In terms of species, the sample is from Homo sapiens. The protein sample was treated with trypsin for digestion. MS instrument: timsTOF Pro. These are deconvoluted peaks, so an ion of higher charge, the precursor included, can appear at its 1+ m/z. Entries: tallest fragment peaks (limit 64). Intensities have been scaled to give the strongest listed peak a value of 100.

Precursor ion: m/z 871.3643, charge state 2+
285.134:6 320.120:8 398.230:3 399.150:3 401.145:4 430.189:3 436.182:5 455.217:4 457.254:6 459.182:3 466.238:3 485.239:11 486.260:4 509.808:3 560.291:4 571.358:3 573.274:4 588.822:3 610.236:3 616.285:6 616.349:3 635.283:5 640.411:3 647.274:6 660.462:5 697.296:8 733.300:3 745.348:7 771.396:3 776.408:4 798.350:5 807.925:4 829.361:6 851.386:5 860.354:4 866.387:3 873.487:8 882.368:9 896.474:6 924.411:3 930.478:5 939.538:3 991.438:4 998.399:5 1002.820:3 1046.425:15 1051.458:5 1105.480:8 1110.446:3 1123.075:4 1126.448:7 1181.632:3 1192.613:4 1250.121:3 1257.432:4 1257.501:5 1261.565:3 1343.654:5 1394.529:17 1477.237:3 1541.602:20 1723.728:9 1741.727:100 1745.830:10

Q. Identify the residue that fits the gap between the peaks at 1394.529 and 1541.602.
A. The gap amounts to 147.073; the matching residue is phenylalanine (F) at residue mass 147.068.

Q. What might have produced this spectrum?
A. SLFHMEDGEPYC[+57.0215]EK, 99%

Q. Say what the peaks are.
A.
ion	m/z
p	1741.727
y12	1541.602
y11	1394.529
b9	1046.425
y7	882.368
b6	745.348
y9	1126.448
b5	616.285
y3	436.182
y10	1257.501
b7	860.354
DGEP internal	399.150

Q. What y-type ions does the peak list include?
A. y3, y7, y9, y10, y11 and y12.

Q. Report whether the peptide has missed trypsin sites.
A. No missed cleavages.